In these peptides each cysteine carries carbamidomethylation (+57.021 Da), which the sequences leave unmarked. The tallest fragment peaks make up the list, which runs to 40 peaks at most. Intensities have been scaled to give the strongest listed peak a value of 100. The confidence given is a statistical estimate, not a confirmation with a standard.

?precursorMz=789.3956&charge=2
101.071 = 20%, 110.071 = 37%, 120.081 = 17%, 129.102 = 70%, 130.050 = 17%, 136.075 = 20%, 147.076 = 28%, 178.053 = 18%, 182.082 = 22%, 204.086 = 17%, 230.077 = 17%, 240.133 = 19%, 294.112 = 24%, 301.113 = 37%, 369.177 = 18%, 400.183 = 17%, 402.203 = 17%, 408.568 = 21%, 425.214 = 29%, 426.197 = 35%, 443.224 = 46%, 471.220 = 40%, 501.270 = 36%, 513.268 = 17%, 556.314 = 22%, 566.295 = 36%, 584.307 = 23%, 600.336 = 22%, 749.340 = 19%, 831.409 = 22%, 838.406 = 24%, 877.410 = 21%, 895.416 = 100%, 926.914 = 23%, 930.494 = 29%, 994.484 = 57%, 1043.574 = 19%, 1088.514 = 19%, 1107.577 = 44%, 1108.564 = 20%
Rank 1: AGGDGLLVGSEKVTM[Oxidation]Q (0.90)
Chemical formula: C65H112N18O25S
Monoisotopic mass: 1576.7767 Da
Bond coverage: 7 of 15
Residues whose order the peaks leave open: A1-D4, G5-L6, S10-T14
Labelled peaks: 101.071 a2 | 130.050 y1-NH3 | 147.076 y1 | 230.077 GGD internal | 294.112 y2 | 301.113 b4 | 443.224 a6 | 471.220 b6 | 566.295 b7-H2O | 584.307 b7 | 838.406 y7 | 877.410 y8-H2O | 895.416 y8 | 930.494 y9-CH4SO | 994.484 y9 | 1043.574 y10-CH4SO | 1107.577 y10

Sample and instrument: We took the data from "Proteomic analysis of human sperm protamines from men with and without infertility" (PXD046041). Species of origin: Homo sapiens. Conditions of this sample: material: sperm; extract: acid-extracted protamines, gel bands of protamine 1 and 2. Digestion was done with chymotrypsin. The measurements were made on Orbitrap Fusion Lumos.